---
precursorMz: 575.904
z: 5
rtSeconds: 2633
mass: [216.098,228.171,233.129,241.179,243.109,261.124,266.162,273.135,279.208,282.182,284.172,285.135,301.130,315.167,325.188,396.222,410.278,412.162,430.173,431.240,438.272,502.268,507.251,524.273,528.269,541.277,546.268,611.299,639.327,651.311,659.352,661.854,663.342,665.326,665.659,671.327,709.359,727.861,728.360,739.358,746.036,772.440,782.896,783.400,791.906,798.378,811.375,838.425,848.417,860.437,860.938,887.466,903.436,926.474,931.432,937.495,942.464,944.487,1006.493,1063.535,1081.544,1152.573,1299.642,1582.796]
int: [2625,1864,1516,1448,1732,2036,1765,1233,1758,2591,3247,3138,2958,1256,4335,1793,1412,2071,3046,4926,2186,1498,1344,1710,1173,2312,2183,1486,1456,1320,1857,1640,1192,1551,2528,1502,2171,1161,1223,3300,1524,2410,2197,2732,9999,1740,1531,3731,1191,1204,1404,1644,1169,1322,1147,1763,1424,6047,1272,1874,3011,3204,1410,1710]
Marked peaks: 284.172: y2 +HK, 431.240: y3 +F, 546.268: y4 +D, 659.352: y5 +L, 772.440: y6 +L, 887.466: y7 +D, 944.487: y8 +G, 1081.544: y9 +H, 541.277: y9++, 661.854: y11++ +LQ, 1582.796: y13 +PY, 791.906: y13++, 528.269: y13+++, 860.437: y14++ +H, 1006.493: y16++ +EY, 671.327: y16+++, 228.171: b2 +VK, 266.162: y2-H2O, 926.474: y8-H2O, 1063.535: y9-H2O, 782.896: y13-H2O++, 783.400: y13-NH3++, 233.129: internal PY-CO, 243.109: internal NQ, 261.124: internal PY, 273.135: internal YH-CO, 282.182: internal PAI, 285.135: internal FH, 301.130: internal YH, 396.222: internal PAIN, 410.278: internal KPAI, 412.162: internal EYH-H2O, 430.173: internal EYH, 502.268: internal PYLQ, 639.327: internal PYLQH, 860.938: y14++ 13C
Candidate peptides: {"VKPAINQIEYHPYLQHGDLLDFHK": "99%"}
Matched intensity: 62%
Cleavages seen: 13 of 23
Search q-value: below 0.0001
From protein: NADP-dependent oxidoreductase domain-containing protein (FUG_LOCUS356229, A0A4E9E2L3)
Protein positions: 173-196

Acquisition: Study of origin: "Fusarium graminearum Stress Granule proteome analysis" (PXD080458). The sample was obtained from Fusarium graminearum. The sample: extract: stress granule-enriched fraction. Protein digestion was performed with trypsin. Spectra from Q Exactive.